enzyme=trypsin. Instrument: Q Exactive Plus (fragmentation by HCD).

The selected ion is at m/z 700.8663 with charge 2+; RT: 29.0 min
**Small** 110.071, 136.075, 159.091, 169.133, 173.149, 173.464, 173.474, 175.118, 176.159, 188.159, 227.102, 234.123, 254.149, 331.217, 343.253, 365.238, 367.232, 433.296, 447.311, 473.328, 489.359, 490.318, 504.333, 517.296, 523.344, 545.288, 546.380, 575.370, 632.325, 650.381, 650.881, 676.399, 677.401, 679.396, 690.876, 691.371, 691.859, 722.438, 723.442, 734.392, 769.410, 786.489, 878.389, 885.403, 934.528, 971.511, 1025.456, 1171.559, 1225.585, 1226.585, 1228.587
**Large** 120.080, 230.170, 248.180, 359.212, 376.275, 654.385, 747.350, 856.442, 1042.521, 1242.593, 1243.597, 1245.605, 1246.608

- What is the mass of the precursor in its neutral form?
  The value is 1399.718 Da, the product of (m/z − 1.00728) and 2.

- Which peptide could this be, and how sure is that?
  (tmt)-EWSDMFK(tmt)
Chance of being right: 99%

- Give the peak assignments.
  120.080,imm F
159.091,imm W
230.170,tag ion
331.217,a1
359.212,b1
376.275,y1
517.296,a2
523.344,y2
545.288,b2
632.325,b3
654.385,y3
691.859,p-H2O 2+
747.350,b4
769.410,y4
856.442,y5
878.389,b5
1025.456,b6
1042.521,y6